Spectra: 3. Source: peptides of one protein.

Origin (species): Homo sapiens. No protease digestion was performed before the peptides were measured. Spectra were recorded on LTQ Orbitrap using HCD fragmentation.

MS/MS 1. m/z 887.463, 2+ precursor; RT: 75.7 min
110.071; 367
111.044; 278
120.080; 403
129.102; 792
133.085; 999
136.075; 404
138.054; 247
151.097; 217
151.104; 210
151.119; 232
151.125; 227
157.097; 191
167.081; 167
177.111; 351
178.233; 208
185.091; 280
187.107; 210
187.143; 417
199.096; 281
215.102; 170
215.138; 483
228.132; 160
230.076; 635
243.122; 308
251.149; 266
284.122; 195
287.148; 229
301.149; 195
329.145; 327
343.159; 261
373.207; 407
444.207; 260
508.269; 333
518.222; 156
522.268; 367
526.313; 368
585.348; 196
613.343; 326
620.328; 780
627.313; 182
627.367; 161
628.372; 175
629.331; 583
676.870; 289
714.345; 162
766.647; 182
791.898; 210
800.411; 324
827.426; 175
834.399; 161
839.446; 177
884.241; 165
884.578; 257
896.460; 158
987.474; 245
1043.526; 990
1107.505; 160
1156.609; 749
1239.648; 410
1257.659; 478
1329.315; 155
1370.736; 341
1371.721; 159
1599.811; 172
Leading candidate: KFHISPEGFLTINDVG
Est. probability: 0.99
Also possible: -
Peak annotations:
Imm-H	110.071
Imm-F	120.080
y2-18	157.097
internal PEG	284.122
internal NDV	329.145
internal IND	343.159
internal TIND	444.207
b9^2+	522.268
b4	526.313
a5	585.348
b5	613.343
b11-18^2+	620.328
b11^2+	629.331
b12-18^2+	676.870
b14-17^2+	791.898
b14^2+	800.411
b7	839.446
b8	896.460
b9	1043.526
b10	1156.609
b11-18	1239.648
b11	1257.659
b12	1370.736
b14	1599.811

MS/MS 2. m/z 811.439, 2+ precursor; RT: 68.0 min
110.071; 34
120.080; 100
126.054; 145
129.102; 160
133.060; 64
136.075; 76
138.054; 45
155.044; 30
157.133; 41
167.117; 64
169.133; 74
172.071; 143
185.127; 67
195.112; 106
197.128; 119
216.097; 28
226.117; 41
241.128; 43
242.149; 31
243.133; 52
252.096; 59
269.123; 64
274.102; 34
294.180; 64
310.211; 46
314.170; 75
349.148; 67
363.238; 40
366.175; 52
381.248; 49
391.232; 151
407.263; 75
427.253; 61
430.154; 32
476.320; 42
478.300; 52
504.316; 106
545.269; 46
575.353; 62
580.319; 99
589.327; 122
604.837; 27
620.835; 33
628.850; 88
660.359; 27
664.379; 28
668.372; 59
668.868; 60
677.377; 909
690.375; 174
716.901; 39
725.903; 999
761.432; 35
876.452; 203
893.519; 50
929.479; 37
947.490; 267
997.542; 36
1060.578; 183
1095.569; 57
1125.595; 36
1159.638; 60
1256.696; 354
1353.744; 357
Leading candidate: GNPPPVIAWTKGGSQL
Est. probability: 0.99
Also possible: -
Peak annotations:
b2-17	155.044
internal IA-28	157.133
internal PP-28	167.117
internal PV-28	169.133
b2	172.071
internal IA	185.127
internal PP	195.112
internal PV	197.128
internal SQ	216.097
a3	241.128
y2-18	242.149
y2-17	243.133
b3-17	252.096
b3	269.123
internal PPV	294.180
internal PVI	310.211
b4-17	349.148
b4	366.175
internal PVIA	381.248
internal PPPV	391.232
internal PPVI	407.263
internal PPVIA	478.300
internal PPPVI	504.316
b6-17	545.269
internal PPPVIA	575.353
y11^2+	580.319
y6	589.327
y12^2+	628.850
internal PPVIAW	664.379
y13-18^2+	668.372
y13-17^2+	668.868
y13^2+	677.377
y7	690.375
y14-18^2+	716.901
y14^2+	725.903
y8	876.452
y9-18	929.479
y9	947.490
y10	1060.578
y11	1159.638
y12	1256.696
y13	1353.744

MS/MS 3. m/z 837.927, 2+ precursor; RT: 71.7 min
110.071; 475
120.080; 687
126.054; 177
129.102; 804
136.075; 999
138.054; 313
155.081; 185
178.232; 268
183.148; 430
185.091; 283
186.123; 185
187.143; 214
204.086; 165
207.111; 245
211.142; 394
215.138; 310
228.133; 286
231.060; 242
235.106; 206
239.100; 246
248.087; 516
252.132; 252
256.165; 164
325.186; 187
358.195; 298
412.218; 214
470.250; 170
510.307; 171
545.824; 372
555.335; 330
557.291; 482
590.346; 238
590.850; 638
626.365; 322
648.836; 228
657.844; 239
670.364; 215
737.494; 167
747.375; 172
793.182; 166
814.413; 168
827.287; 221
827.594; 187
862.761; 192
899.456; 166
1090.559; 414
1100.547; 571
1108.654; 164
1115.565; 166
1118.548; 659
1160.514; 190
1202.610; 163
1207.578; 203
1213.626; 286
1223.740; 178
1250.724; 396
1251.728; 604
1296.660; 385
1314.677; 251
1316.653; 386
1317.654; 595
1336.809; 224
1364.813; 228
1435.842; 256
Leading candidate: GKFHISPEGFLTIND
Est. probability: 0.99
Also possible: -
Peak annotations:
Imm-H	110.071
Imm-F	120.080
b2	186.123
y2-17	231.060
y2	248.087
b4	470.250
y5-18	557.291
b12-18^2+	648.836
b12^2+	657.844
b6	670.364
b10	1100.547
b11	1213.626
b12-18	1296.660
b12	1314.677

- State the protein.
  Peroxidasin homolog (PXDN, Q92626).

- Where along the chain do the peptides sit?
  GNPPPVIAWTKGGSQL (458-473), GKFHISPEGFLTIND (569-583), KFHISPEGFLTINDVG (570-585).

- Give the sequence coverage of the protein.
  33 out of 1479 residues (2%).